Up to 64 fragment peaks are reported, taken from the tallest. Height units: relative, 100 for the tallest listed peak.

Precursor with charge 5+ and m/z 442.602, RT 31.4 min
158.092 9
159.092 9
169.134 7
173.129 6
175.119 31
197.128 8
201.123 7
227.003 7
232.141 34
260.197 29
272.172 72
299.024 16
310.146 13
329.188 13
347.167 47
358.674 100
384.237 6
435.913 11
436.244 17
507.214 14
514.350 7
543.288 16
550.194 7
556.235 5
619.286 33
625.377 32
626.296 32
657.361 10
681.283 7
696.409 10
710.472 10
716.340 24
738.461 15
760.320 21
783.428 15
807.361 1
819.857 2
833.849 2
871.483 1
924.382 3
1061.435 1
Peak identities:
175.119  y1
232.141  y2
347.167  y3
543.288  y5
807.361  y14^2+
760.320  b13^2+
507.214  b13^3+
833.849  b14^2+
556.235  b14^3+
158.092  y1-NH3
159.092  W immonium
Call: ASWNHGEERGHEEFPVDGR (highly likely, 90%)
Modified residues: none; Formula: C94H133N31O32; Monoisotopic mass: 2207.9733 Da; Cleavages seen: 6 of 18; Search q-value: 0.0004; Protein match: YLP motif-containing protein 1 (Ylpm1, D3YWX2); Taxon: Mus musculus; Observed mass: 2207.974 Da; Order not shown by the fragments: A1-H5, G6-E13, P15-V16

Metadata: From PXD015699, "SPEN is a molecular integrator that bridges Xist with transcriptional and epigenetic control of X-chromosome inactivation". The origin of the sample is Mus musculus. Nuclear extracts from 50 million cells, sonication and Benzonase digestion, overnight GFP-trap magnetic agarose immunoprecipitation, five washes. Experimental condition: material: nuclear extract; extract: GFP-trap immunoprecipitate. Protease used: trypsin. MS instrument: Q Exactive HF-X | fragmentation: HCD.